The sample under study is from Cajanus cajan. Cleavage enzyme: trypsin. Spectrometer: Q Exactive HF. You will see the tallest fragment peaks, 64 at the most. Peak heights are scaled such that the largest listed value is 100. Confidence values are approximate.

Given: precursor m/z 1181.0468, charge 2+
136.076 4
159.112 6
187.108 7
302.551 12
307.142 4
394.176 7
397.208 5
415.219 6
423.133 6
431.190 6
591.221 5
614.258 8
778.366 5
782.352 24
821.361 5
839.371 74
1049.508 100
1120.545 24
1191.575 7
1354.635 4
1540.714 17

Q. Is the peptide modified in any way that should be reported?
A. Yes. On the peptide: carbamidomethylation on C6 and carbamidomethylation on C21.

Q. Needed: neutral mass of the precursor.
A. 2360.079 Da, obtained as 2 × (m/z − 1.00728).

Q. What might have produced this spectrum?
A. SVLDFC(cam)VADYAAPIGPAGYSC(cam)K 0.99

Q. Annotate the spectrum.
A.
  307.142 y2
  394.176 y3
  614.258 y5
  782.352 y7
  839.371 y8
  1049.508 y10
  1120.545 y11
  1191.575 y12
  1354.635 y13
  1540.714 y15
  187.108 b2
  415.219 b4
  821.361 y8-18
  397.208 b4-18
  159.112 a2
  423.133 internal DFC(cam)
  136.076 imm. Y

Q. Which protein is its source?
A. Germin-like protein (KK1_004124, A0A151SSR9), residues 18 to 39.

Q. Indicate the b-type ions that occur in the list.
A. b2 and b4.

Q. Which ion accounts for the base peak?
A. m/z 1049.508 represents y10, namely the last 10 residues (PIGPAGYSCK), charge 1+.